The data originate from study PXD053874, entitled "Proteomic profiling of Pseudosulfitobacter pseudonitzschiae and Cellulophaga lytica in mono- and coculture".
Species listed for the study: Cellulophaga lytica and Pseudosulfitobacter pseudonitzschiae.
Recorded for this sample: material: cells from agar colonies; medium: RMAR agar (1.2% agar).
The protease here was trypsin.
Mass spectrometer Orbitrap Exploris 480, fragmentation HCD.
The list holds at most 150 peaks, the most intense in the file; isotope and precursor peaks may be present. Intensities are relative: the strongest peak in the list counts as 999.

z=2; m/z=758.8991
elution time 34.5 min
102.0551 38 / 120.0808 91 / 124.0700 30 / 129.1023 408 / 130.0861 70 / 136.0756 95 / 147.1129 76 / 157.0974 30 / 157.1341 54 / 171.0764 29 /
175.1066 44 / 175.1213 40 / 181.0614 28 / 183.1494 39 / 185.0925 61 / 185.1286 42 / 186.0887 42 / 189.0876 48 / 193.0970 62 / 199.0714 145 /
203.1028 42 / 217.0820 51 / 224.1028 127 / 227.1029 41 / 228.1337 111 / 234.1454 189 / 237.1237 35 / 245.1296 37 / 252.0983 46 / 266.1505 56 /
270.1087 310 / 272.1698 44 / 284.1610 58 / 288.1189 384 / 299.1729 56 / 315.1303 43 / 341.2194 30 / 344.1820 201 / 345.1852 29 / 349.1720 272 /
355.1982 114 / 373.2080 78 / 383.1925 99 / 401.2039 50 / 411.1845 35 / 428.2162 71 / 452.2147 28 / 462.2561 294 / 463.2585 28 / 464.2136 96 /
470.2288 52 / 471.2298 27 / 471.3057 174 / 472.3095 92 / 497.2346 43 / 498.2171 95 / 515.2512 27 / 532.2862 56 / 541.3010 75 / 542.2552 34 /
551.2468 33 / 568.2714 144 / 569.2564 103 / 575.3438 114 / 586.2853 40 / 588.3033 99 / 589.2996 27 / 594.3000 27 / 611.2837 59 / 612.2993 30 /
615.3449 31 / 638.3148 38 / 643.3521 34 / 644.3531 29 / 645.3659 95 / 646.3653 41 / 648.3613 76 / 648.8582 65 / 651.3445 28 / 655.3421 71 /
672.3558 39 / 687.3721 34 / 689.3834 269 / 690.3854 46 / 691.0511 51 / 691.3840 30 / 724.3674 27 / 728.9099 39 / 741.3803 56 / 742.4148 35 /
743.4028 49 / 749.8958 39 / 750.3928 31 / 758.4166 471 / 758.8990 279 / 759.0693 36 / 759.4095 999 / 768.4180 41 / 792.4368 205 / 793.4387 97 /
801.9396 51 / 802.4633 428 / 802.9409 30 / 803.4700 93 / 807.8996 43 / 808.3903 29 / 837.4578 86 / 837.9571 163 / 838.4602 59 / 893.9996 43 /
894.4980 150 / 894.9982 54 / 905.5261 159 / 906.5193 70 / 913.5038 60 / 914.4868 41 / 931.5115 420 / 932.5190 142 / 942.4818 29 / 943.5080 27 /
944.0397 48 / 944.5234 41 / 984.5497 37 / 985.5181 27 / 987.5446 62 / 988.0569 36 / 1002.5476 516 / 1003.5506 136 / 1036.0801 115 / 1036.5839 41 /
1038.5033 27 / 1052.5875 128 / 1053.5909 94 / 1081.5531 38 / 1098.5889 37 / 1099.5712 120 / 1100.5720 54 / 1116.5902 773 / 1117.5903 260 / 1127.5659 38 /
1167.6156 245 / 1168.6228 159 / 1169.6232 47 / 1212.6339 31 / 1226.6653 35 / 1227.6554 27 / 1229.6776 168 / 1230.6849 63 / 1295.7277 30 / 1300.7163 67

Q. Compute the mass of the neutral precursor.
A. Take the m/z, subtract 1.00728, multiply what remains by 2, and you get 1515.784 Da.

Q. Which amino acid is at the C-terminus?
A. Lysine (K).

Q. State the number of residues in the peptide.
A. Residues: 14.

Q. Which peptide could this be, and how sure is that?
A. ESALNAELNIIDSK
Posterior probability: 0.99

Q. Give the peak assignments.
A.
y1 +K 147.1129
y2 +S 234.1454
y3 +D 349.1720
y4 +I 462.2561
y5 +I 575.3438
y6 +N 689.3834
y7 +L 802.4633
y8 +E 931.5115
y9 +A 1002.5476
y10 +N 1116.5902
y11 +L 1229.6776
y11^2 615.3449
y12 +A 1300.7163
b2 +ES 217.0820
b3 +A 288.1189
b4 +L 401.2039
b5 +N 515.2512
b6 +A 586.2853
y1-18 129.1023
y1-17 130.0861
y6-17 672.3558
y8-18 913.5038
y8-17 914.4868
y9-17 985.5181
y10-18 1098.5889
y10-17 1099.5712
b2-18 199.0714
b3-18 270.1087
b4-18 383.1925
b5-18 497.2346
b5-17 498.2171
b6-18 568.2714
b6-17 569.2564
b10-17 1038.5033
a1 102.0551
a2 189.0876
a4 373.2080
prec-18^2 749.8958
prec^2 758.8990
internal-AL-28 157.1341
internal-AL 185.1286
internal-NA 186.0887
internal-LN 228.1337
internal-ALN 299.1729
internal-NAE 315.1303
internal-LNI 341.2194
internal-LNAE 428.2162
y4+i 463.2585
y6+i 690.3854
y6+2i 691.3840
prec-18^2+i 750.3928
y7+i 803.4700
y8+i 932.5190
y9+i 1003.5506
y10-17+i 1100.5720
y10+i 1117.5903
y11+i 1230.6849

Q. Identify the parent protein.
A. RND efflux system, outer membrane lipoprotein, NodT family (Celly_2347, F0RGW2, Cellulophaga lytica), residues 440 to 453.

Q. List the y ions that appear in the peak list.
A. y1, y2, y3, y4, y5, y6, y7, y8, y9, y10, y11 and y12.